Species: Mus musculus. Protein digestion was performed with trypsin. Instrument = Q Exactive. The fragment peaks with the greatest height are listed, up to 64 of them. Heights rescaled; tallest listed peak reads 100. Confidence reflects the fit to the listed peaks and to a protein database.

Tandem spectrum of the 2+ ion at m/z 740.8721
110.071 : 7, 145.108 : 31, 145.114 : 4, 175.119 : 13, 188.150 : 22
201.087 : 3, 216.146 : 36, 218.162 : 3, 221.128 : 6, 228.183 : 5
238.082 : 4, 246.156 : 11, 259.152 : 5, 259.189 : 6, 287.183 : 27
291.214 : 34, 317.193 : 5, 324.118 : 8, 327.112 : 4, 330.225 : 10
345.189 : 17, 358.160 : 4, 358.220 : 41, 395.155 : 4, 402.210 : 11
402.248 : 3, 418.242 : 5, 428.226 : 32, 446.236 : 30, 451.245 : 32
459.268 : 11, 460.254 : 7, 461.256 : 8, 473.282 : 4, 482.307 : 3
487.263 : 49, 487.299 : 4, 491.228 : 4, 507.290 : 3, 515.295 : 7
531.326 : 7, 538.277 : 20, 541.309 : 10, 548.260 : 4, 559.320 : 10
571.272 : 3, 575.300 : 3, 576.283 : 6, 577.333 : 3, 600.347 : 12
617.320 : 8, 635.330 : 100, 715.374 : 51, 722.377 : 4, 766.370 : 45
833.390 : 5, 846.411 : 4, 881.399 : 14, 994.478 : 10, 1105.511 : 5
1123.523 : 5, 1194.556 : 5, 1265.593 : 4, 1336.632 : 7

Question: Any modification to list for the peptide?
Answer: Yes; an iTRAQ 4-plex tag on the N-terminus, carbamidomethylation on C10 and an iTRAQ 4-plex tag on K11.

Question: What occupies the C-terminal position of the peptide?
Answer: That is lysine (K).

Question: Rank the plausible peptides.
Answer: {"[iTRAQ4plex]-AAAELDMPSC[Carbamidomethyl]K[iTRAQ4plex]": "confident"}

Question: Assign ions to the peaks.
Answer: y1 (291.214), y2 (451.245), y3 (538.277), y4 (635.330), y5 (766.370), y6 (881.399), y7 (994.478), y8 (1123.523), y9 (1194.556), y10 (1265.593), b1 (216.146), b2 (287.183), b3 (358.220), b4 (487.263), b5 (600.347), b6 (715.374), b7 (846.411), y4-H2O (617.320), y8-H2O (1105.511), a1 (188.150), a2 (259.189), a3 (330.225), a4 (459.268), internal-AE (201.087), internal-ELD (358.160), whole tag (145.108)

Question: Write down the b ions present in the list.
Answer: b1, b2, b3, b4, b5, b6 and b7.

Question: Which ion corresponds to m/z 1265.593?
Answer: m/z 1265.593 = y10; the last 10 residues (AAELDMPSCK), charge 1+.

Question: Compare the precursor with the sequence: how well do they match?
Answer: By calculation the m/z is 740.8725, which means an error of -0.6 ppm.

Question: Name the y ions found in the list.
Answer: y1, y2, y3, y4, y5, y6, y7, y8, y9 and y10.